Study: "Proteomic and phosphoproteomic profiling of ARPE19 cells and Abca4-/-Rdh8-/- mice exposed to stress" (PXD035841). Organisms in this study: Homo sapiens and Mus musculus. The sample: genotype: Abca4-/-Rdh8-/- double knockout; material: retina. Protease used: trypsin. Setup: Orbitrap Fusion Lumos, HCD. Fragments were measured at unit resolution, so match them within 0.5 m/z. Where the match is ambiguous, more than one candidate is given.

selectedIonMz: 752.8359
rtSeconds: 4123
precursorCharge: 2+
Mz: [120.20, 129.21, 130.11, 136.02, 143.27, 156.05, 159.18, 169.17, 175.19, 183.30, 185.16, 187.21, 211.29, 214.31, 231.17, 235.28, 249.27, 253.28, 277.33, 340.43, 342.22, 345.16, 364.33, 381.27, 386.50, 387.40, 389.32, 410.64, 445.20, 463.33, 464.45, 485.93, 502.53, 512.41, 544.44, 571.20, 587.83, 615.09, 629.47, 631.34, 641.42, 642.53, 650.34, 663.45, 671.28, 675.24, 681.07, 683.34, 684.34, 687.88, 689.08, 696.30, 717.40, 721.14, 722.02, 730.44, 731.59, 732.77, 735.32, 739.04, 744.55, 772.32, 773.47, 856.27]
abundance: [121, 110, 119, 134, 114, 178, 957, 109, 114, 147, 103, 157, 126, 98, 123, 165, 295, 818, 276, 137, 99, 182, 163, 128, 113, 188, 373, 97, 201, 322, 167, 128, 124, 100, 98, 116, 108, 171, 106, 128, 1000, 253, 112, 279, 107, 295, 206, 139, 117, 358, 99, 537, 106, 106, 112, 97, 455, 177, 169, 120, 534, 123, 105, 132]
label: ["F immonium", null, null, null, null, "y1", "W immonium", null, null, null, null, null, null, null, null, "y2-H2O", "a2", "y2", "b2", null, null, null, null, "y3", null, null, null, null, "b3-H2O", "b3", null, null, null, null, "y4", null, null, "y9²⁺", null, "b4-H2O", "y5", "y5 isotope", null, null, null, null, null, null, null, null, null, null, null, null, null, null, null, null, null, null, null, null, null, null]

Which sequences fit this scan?
EFWWSQPYQPH
P(correct): 0.99